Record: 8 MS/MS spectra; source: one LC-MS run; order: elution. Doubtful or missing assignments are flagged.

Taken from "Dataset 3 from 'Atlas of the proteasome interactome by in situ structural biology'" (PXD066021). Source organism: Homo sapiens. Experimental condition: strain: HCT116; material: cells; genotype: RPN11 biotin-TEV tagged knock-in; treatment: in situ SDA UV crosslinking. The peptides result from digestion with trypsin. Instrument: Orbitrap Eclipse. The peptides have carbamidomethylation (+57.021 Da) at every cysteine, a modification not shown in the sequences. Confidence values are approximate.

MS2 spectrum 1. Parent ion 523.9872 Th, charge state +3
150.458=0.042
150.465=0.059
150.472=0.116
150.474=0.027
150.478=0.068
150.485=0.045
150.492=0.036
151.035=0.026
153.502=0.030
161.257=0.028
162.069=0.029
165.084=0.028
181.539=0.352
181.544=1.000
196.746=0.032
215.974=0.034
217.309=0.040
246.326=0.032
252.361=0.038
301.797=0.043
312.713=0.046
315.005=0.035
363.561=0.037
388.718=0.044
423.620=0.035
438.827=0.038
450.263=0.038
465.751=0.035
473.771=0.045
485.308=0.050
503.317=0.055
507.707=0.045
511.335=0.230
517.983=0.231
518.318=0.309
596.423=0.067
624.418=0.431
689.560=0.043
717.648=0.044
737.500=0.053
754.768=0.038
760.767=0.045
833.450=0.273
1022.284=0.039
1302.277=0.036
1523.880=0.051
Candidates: unidentified

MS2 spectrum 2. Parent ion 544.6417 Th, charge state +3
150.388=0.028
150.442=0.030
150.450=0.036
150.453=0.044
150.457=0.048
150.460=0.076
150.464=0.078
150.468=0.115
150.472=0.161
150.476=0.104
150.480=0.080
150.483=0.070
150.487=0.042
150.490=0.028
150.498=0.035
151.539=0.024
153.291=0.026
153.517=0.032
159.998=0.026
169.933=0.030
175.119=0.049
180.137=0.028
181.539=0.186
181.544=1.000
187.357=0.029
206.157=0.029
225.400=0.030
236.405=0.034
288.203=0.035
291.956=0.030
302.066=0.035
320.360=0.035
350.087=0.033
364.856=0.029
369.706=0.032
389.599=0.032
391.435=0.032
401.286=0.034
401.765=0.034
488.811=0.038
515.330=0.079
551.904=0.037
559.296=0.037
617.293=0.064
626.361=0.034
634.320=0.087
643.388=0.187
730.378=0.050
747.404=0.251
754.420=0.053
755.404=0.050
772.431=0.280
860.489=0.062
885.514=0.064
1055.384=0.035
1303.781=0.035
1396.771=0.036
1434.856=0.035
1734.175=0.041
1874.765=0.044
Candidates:
- LLELQTFGTNNLLR (55%)
- another sequence or form (45%)
Explained peaks:
150.388=0.028 (n/a)
150.442=0.030 (n/a)
150.450=0.036 (n/a)
150.453=0.044 (n/a)
150.457=0.048 (n/a)
150.460=0.076 (n/a)
150.464=0.078 (n/a)
150.468=0.115 (n/a)
150.472=0.161 (n/a)
150.476=0.104 (n/a)
150.480=0.080 (n/a)
150.483=0.070 (n/a)
150.487=0.042 (n/a)
150.490=0.028 (n/a)
150.498=0.035 (n/a)
151.539=0.024 (n/a)
153.291=0.026 (n/a)
153.517=0.032 (n/a)
159.998=0.026 (n/a)
169.933=0.030 (n/a)
175.119=0.049 (y1)
180.137=0.028 (n/a)
181.539=0.186 (n/a)
181.544=1.000 (n/a)
187.357=0.029 (n/a)
206.157=0.029 (n/a)
225.400=0.030 (n/a)
236.405=0.034 (n/a)
288.203=0.035 (y2)
291.956=0.030 (n/a)
302.066=0.035 (n/a)
320.360=0.035 (n/a)
350.087=0.033 (n/a)
364.856=0.029 (n/a)
369.706=0.032 (n/a)
389.599=0.032 (n/a)
391.435=0.032 (n/a)
401.286=0.034 (y3)
401.765=0.034 (n/a)
488.811=0.038 (n/a)
515.330=0.079 (y4)
551.904=0.037 (n/a)
559.296=0.037 (n/a)
617.293=0.064 (n/a)
626.361=0.034 (n/a)
634.320=0.087 (n/a)
643.388=0.187 (n/a)
730.378=0.050 (n/a)
747.404=0.251 (n/a)
754.420=0.053 (n/a)
755.404=0.050 (n/a)
772.431=0.280 (n/a)
860.489=0.062 (n/a)
885.514=0.064 (n/a)
1055.384=0.035 (n/a)
1303.781=0.035 (n/a)
1396.771=0.036 (n/a)
1434.856=0.035 (n/a)
1734.175=0.041 (n/a)
1874.765=0.044 (n/a)

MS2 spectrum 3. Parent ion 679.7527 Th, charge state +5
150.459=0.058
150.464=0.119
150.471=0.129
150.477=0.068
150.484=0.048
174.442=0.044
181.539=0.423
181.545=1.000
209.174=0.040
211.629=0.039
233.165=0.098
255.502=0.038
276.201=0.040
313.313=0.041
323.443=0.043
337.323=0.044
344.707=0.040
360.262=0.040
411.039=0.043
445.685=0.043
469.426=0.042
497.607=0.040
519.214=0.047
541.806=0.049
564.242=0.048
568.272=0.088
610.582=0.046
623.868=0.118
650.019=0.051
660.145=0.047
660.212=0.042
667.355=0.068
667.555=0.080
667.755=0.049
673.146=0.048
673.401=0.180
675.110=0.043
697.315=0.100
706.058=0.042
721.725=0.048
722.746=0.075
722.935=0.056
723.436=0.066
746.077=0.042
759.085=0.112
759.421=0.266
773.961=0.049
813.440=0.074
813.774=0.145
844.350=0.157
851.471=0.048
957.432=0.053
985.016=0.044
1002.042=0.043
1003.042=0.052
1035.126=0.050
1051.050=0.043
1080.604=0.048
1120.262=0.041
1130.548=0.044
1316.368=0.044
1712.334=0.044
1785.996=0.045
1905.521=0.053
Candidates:
- LPAKDIQTNVYIKHPVSLEQYLM[+15.9949]EGSYNK (60%)
- another sequence or form (40%)
Explained peaks:
150.459=0.058 (n/a)
150.464=0.119 (n/a)
150.471=0.129 (n/a)
150.477=0.068 (n/a)
150.484=0.048 (n/a)
174.442=0.044 (n/a)
181.539=0.423 (n/a)
181.545=1.000 (n/a)
209.174=0.040 (n/a)
211.629=0.039 (n/a)
233.165=0.098 (n/a)
255.502=0.038 (n/a)
276.201=0.040 (n/a)
313.313=0.041 (n/a)
323.443=0.043 (n/a)
337.323=0.044 (n/a)
344.707=0.040 (n/a)
360.262=0.040 (n/a)
411.039=0.043 (n/a)
445.685=0.043 (n/a)
469.426=0.042 (n/a)
497.607=0.040 (n/a)
519.214=0.047 (n/a)
541.806=0.049 (n/a)
564.242=0.048 (n/a)
568.272=0.088 (y5)
610.582=0.046 (n/a)
623.868=0.118 (n/a)
650.019=0.051 (n/a)
660.145=0.047 (n/a)
660.212=0.042 (n/a)
667.355=0.068 (n/a)
667.555=0.080 (n/a)
667.755=0.049 (n/a)
673.146=0.048 (n/a)
673.401=0.180 (n/a)
675.110=0.043 (n/a)
697.315=0.100 (y6)
706.058=0.042 (n/a)
721.725=0.048 (n/a)
722.746=0.075 (n/a)
722.935=0.056 (n/a)
723.436=0.066 (n/a)
746.077=0.042 (n/a)
759.085=0.112 (b20^3+)
759.421=0.266 (b20^3+ isotope)
773.961=0.049 (n/a)
813.440=0.074 (b21^3+)
813.774=0.145 (b21^3+ isotope)
844.350=0.157 (y7)
851.471=0.048 (b15-17^2+)
957.432=0.053 (y8)
985.016=0.044 (n/a)
1002.042=0.043 (n/a)
1003.042=0.052 (n/a)
1035.126=0.050 (n/a)
1051.050=0.043 (n/a)
1080.604=0.048 (b10)
1120.262=0.041 (n/a)
1130.548=0.044 (n/a)
1316.368=0.044 (n/a)
1712.334=0.044 (n/a)
1785.996=0.045 (n/a)
1905.521=0.053 (n/a)

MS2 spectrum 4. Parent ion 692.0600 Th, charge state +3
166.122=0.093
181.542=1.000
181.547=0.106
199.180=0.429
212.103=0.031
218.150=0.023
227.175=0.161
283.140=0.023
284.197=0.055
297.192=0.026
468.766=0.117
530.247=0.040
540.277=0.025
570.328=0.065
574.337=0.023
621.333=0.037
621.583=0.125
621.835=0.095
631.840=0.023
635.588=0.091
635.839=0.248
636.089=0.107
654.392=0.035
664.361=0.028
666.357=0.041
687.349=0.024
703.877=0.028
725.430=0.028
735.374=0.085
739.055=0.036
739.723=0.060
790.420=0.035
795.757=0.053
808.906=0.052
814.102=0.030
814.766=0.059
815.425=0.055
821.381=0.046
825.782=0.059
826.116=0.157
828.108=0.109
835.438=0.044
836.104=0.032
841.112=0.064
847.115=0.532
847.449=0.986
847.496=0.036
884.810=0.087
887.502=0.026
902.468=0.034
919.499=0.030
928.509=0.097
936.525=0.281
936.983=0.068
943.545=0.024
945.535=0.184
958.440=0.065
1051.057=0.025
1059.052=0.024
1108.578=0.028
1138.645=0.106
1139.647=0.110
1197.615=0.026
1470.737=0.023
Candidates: unidentified

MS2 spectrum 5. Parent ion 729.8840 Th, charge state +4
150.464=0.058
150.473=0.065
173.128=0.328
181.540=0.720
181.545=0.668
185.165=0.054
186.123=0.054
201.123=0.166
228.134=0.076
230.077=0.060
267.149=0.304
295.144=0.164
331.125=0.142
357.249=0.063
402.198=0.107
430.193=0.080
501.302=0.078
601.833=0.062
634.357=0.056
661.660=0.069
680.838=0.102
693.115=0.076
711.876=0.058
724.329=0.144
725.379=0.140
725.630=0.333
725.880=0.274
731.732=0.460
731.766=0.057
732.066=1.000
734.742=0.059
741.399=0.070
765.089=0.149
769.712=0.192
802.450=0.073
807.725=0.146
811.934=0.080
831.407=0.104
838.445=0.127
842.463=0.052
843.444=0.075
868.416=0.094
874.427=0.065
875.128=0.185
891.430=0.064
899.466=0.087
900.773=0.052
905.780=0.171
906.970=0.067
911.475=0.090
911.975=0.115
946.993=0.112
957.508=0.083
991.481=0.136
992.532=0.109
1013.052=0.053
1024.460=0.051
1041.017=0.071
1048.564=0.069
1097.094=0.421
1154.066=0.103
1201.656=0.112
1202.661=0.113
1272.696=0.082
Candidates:
- FFTDNVPALVQGFHAAPQDVKPNYLK (90%)
Chemical formula: C137H202N34O37; Share of listed intensity explained: 42%; Bond coverage: 8 of 25; From protein: MMS19 nucleotide excision repair protein homolog (MMS19, Q96T76)
Explained peaks:
150.464=0.058 (n/a)
150.473=0.065 (n/a)
173.128=0.328 (n/a)
181.540=0.720 (n/a)
181.545=0.668 (n/a)
185.165=0.054 (n/a)
186.123=0.054 (n/a)
201.123=0.166 (n/a)
228.134=0.076 (n/a)
230.077=0.060 (n/a)
267.149=0.304 (a2)
295.144=0.164 (b2)
331.125=0.142 (TDN internal)
357.249=0.063 (n/a)
402.198=0.107 (n/a)
430.193=0.080 (TDNV internal)
501.302=0.078 (n/a)
601.833=0.062 (n/a)
634.357=0.056 (y5)
661.660=0.069 (n/a)
680.838=0.102 (n/a)
693.115=0.076 (y25^4+)
711.876=0.058 (n/a)
724.329=0.144 (b6)
725.379=0.140 (precursor-18^4+)
725.630=0.333 (precursor-17^4+)
725.880=0.274 (precursor-17^4+ isotope)
731.732=0.460 (y20^3+)
731.766=0.057 (n/a)
732.066=1.000 (y20^3+ isotope)
734.742=0.059 (n/a)
741.399=0.070 (n/a)
765.089=0.149 (n/a)
769.712=0.192 (n/a)
802.450=0.073 (n/a)
807.725=0.146 (n/a)
811.934=0.080 (n/a)
831.407=0.104 (n/a)
838.445=0.127 (n/a)
842.463=0.052 (n/a)
843.444=0.075 (n/a)
868.416=0.094 (n/a)
874.427=0.065 (n/a)
875.128=0.185 (n/a)
891.430=0.064 (n/a)
899.466=0.087 (n/a)
900.773=0.052 (n/a)
905.780=0.171 (n/a)
906.970=0.067 (n/a)
911.475=0.090 (n/a)
911.975=0.115 (n/a)
946.993=0.112 (n/a)
957.508=0.083 (n/a)
991.481=0.136 (n/a)
992.532=0.109 (n/a)
1013.052=0.053 (y18^2+)
1024.460=0.051 (n/a)
1041.017=0.071 (n/a)
1048.564=0.069 (y19^2+)
1097.094=0.421 (y20^2+)
1154.066=0.103 (n/a)
1201.656=0.112 (y10)
1202.661=0.113 (y10 isotope)
1272.696=0.082 (y11)

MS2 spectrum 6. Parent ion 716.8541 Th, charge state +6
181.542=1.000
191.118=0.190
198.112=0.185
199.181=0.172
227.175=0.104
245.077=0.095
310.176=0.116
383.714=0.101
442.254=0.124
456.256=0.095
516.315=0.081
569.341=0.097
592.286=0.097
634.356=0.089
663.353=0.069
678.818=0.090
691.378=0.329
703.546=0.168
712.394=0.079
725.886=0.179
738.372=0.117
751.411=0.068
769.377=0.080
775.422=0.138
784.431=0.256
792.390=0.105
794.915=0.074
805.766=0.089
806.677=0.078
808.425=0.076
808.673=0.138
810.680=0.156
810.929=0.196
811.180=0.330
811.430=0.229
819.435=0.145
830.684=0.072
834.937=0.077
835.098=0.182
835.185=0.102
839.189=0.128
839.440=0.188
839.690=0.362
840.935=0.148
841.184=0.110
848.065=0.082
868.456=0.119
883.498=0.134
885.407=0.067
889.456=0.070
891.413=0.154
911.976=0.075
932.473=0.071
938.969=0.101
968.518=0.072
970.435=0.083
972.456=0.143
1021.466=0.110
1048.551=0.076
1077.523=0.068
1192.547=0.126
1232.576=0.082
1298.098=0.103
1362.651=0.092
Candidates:
- RIADISQVYTQNAEMRPLGCCMILIGIDEEQGPQVYK (90%)
Chemical formula: C184H299N51O59S4; Share of listed intensity explained: 25%; Bond coverage: 16 of 36; From protein: Proteasome subunit alpha type-6 (PSMA6, P60900)
Explained peaks:
181.542=1.000 (n/a)
191.118=0.190 (n/a)
198.112=0.185 (n/a)
199.181=0.172 (n/a)
227.175=0.104 (n/a)
245.077=0.095 (n/a)
310.176=0.116 (y2)
383.714=0.101 (b7-18^2+)
442.254=0.124 (b8^2+)
456.256=0.095 (b4)
516.315=0.081 (n/a)
569.341=0.097 (b5)
592.286=0.097 (n/a)
634.356=0.089 (y5)
663.353=0.069 (n/a)
678.818=0.090 (n/a)
691.378=0.329 (y6)
703.546=0.168 (n/a)
712.394=0.079 (n/a)
725.886=0.179 (n/a)
738.372=0.117 (y13^2+)
751.411=0.068 (n/a)
769.377=0.080 (n/a)
775.422=0.138 (n/a)
784.431=0.256 (b7)
792.390=0.105 (n/a)
794.915=0.074 (y14^2+)
805.766=0.089 (n/a)
806.677=0.078 (n/a)
808.425=0.076 (n/a)
808.673=0.138 (n/a)
810.680=0.156 (n/a)
810.929=0.196 (n/a)
811.180=0.330 (n/a)
811.430=0.229 (n/a)
819.435=0.145 (y7)
830.684=0.072 (n/a)
834.937=0.077 (n/a)
835.098=0.182 (n/a)
835.185=0.102 (n/a)
839.189=0.128 (n/a)
839.440=0.188 (n/a)
839.690=0.362 (n/a)
840.935=0.148 (n/a)
841.184=0.110 (n/a)
848.065=0.082 (n/a)
868.456=0.119 (n/a)
883.498=0.134 (b8)
885.407=0.067 (n/a)
889.456=0.070 (n/a)
891.413=0.154 (n/a)
911.976=0.075 (n/a)
932.473=0.071 (n/a)
938.969=0.101 (b16^2+)
968.518=0.072 (n/a)
970.435=0.083 (n/a)
972.456=0.143 (n/a)
1021.466=0.110 (n/a)
1048.551=0.076 (n/a)
1077.523=0.068 (y9)
1192.547=0.126 (y10)
1232.576=0.082 (b21^2+)
1298.098=0.103 (b22^2+)
1362.651=0.092 (y12)

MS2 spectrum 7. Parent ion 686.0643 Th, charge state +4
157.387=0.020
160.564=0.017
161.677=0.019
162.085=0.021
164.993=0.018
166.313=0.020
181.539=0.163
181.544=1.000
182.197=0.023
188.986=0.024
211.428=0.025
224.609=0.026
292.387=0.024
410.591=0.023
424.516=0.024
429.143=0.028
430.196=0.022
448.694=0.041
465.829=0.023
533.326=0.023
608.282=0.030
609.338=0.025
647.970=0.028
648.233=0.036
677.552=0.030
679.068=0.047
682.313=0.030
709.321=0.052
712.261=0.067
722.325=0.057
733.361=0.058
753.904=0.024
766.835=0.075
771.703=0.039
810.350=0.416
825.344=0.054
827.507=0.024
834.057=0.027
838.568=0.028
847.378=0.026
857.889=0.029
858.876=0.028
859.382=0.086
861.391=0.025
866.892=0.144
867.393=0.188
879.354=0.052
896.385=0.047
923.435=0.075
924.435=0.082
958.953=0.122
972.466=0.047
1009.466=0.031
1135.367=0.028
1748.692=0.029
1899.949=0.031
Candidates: not identified

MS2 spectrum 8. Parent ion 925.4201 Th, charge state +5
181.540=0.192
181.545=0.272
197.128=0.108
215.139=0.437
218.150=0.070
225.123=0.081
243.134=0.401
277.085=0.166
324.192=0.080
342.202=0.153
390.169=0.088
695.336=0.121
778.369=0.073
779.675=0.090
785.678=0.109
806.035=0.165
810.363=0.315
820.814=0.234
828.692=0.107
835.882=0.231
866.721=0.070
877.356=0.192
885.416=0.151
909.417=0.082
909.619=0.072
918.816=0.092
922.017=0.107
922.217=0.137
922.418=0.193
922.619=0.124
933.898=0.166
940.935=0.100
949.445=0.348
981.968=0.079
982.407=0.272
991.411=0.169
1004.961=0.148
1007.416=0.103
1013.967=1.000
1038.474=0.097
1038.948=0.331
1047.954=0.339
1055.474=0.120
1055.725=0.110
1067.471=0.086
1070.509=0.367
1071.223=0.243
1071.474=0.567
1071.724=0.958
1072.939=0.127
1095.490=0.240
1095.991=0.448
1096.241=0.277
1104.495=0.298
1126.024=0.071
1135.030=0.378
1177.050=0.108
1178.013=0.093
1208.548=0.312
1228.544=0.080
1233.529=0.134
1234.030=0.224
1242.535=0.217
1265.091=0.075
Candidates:
- EIVPYNMAHNAEHEACDLLM[+15.9949]EIEQVDM[+15.9949]LEKDIDENAYAK (90%)
Chemical formula: C196H304N50O71S4; Share of listed intensity explained: 70%; Bond coverage: 17 of 38; From protein: 26S proteasome non-ATPase regulatory subunit 2 (PSMD2, Q13200)
Explained peaks:
181.540=0.192 (n/a)
181.545=0.272 (n/a)
197.128=0.108 (VP internal)
215.139=0.437 (a2)
218.150=0.070 (y2)
225.123=0.081 (b2-18)
243.134=0.401 (b2)
277.085=0.166 (M[+15.9949]E internal)
324.192=0.080 (b3-18)
342.202=0.153 (b3)
390.169=0.088 (LM[+15.9949]E internal)
695.336=0.121 (y6)
778.369=0.073 (y13^2+)
779.675=0.090 (n/a)
785.678=0.109 (b20^3+)
806.035=0.165 (y20^3+)
810.363=0.315 (y7)
820.814=0.234 (n/a)
828.692=0.107 (b21^3+)
835.882=0.231 (y14^2+)
866.721=0.070 (n/a)
877.356=0.192 (n/a)
885.416=0.151 (y15^2+)
909.417=0.082 (n/a)
909.619=0.072 (n/a)
918.816=0.092 (n/a)
922.017=0.107 (precursor-17^5+)
922.217=0.137 (precursor-17^5+ isotope)
922.418=0.193 (precursor-17^5+ 2nd isotope)
922.619=0.124 (precursor-17^5+ 3rd isotope)
933.898=0.166 (b16^2+)
940.935=0.100 (y16-17^2+)
949.445=0.348 (y16^2+)
981.968=0.079 (y17-64^2+)
982.407=0.272 (b17-18^2+)
991.411=0.169 (b17^2+)
1004.961=0.148 (y17-18^2+)
1007.416=0.103 (n/a)
1013.967=1.000 (y17^2+)
1038.474=0.097 (y9)
1038.948=0.331 (b18-18^2+)
1047.954=0.339 (b18^2+)
1055.474=0.120 (n/a)
1055.725=0.110 (n/a)
1067.471=0.086 (n/a)
1070.509=0.367 (y18^2+)
1071.223=0.243 (n/a)
1071.474=0.567 (n/a)
1071.724=0.958 (n/a)
1072.939=0.127 (n/a)
1095.490=0.240 (b19-18^2+)
1095.991=0.448 (b19-17^2+)
1096.241=0.277 (n/a)
1104.495=0.298 (b19^2+)
1126.024=0.071 (y19-18^2+)
1135.030=0.378 (y19^2+)
1177.050=0.108 (n/a)
1178.013=0.093 (b20^2+)
1208.548=0.312 (y20^2+)
1228.544=0.080 (n/a)
1233.529=0.134 (b21-18^2+)
1234.030=0.224 (b21-17^2+)
1242.535=0.217 (b21^2+)
1265.091=0.075 (y21^2+)